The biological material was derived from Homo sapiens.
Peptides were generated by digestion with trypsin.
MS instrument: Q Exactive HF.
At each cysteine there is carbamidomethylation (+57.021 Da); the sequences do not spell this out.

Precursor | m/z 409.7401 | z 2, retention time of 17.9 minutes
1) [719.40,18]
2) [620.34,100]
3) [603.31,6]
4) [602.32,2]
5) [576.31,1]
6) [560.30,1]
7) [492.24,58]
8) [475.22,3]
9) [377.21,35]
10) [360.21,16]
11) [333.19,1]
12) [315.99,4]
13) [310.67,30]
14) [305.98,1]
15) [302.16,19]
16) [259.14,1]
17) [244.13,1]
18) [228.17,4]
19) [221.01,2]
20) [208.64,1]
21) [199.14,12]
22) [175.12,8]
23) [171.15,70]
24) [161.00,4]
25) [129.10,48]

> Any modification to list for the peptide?
None to report.

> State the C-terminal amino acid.
Arginine (R)

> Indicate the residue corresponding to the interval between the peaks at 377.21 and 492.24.
Between the peaks lies a gap of 115.03, matching aspartate (D), for which the residue mass is 115.03.

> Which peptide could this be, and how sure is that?
VVKDTTR
Confidence in the match: 0.99

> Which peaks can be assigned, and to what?
| m/z | ion |
|---|---|
| 175.12 | y1 |
| 377.21 | y3 |
| 492.24 | y4 |
| 620.34 | y5 |
| 310.67 | y5²⁺ |
| 719.40 | y6 |
| 360.21 | y6²⁺ |
| 199.14 | b2 |
| 259.14 | y2-NH3 |
| 475.22 | y4-NH3 |
| 602.32 | y5-H2O |
| 603.31 | y5-NH3 |
| 302.16 | y5-NH3²⁺ |
| 171.15 | a2 |
| 228.17 | VK internal |
| 244.13 | KD internal |

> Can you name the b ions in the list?
b2.

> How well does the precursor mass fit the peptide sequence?
Calculation gives m/z 409.7402, hence an error of -0.1 ppm.

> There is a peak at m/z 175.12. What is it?
m/z 175.12, ion y1, the last residue (R), charge 1+.

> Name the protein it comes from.
V-type proton ATPase subunit E 1 (ATP6V1E1, P36543), residues 105 to 111.